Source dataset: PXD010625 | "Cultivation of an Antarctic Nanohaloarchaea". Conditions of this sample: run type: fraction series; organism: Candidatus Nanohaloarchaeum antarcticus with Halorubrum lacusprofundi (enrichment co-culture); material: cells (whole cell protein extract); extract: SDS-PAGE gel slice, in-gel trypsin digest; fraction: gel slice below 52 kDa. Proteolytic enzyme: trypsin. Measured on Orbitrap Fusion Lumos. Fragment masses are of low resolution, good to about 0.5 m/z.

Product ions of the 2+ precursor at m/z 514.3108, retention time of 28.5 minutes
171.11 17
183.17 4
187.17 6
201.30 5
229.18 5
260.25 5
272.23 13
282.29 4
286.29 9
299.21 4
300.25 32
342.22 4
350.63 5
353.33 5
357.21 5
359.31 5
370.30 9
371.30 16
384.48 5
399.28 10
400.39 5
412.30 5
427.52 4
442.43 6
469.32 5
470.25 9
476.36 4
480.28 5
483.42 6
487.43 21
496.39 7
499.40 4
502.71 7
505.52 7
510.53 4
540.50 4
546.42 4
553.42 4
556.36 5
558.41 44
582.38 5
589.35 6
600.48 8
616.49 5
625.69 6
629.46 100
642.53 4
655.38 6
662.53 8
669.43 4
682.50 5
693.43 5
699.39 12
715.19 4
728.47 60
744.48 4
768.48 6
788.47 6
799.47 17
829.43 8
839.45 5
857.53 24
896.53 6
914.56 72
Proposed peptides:
  LGEVAAGAVIK - 0.99
Mods: none; Mass error: -0.3 ppm
Peak identities:
171.11 17 b2
183.17 4 ?
187.17 6 ?
201.30 5 ?
229.18 5 ?
260.25 5 y2
272.23 13 a3
282.29 4 ?
286.29 9 ?
299.21 4 ?
300.25 32 b3
342.22 4 ?
350.63 5 ?
353.33 5 ?
357.21 5 ?
359.31 5 y3
370.30 9 ?
371.30 16 a4
384.48 5 ?
399.28 10 b4
400.39 5 ?
412.30 5 y4-H2O
427.52 4 ?
442.43 6 ?
469.32 5 y5-H2O
470.25 9 b5
476.36 4 ?
480.28 5 ?
483.42 6 ?
487.43 21 y5
496.39 7 ?
499.40 4 ?
502.71 7 ?
505.52 7 ?
510.53 4 ?
540.50 4 ?
546.42 4 ?
553.42 4 ?
556.36 5 ?
558.41 44 y6
582.38 5 ?
589.35 6 ?
600.48 8 ?
616.49 5 ?
625.69 6 ?
629.46 100 y7
642.53 4 ?
655.38 6 ?
662.53 8 ?
669.43 4 b8
682.50 5 ?
693.43 5 ?
699.39 12 ?
715.19 4 ?
728.47 60 y8
744.48 4 ?
768.48 6 b9
788.47 6 ?
799.47 17 ?
829.43 8 ?
839.45 5 y9-H2O
857.53 24 y9
896.53 6 y10-H2O
914.56 72 y10